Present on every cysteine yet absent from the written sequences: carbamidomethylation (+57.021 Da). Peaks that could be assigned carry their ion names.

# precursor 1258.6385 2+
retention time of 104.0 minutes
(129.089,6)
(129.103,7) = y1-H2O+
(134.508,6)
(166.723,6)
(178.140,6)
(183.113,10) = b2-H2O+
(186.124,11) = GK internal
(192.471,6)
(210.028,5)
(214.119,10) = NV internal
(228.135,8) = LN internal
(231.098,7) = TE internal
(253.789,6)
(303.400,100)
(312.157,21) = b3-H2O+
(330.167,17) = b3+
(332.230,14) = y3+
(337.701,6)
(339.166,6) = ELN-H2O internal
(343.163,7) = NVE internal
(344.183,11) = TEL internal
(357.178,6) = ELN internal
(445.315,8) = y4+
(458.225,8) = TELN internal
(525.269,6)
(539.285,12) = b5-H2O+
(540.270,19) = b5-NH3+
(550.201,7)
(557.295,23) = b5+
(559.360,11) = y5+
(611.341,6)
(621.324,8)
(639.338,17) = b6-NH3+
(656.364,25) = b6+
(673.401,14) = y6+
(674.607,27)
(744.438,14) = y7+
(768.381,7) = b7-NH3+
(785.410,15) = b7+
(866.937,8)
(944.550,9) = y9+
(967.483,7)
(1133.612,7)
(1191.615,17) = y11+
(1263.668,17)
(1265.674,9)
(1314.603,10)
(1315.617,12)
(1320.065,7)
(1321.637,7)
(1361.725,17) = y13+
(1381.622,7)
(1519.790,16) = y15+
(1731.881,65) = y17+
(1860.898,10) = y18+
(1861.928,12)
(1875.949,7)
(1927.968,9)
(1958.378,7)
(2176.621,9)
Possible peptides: {"VTELNVEPDGTGLSCSLANNIGKK": "99%"}
PTMs: only the fixed ones | Molecular formula: C105H178N30O39S | Cleavages seen: 13 of 23 | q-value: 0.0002 | Protein match: Peroxiredoxin-5 (Prx5, Q960M4) | Measured neutral mass: 2515.262 Da

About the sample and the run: The sample was obtained from Drosophila melanogaster. The digesting enzyme was trypsin. The fragments were produced by HCD.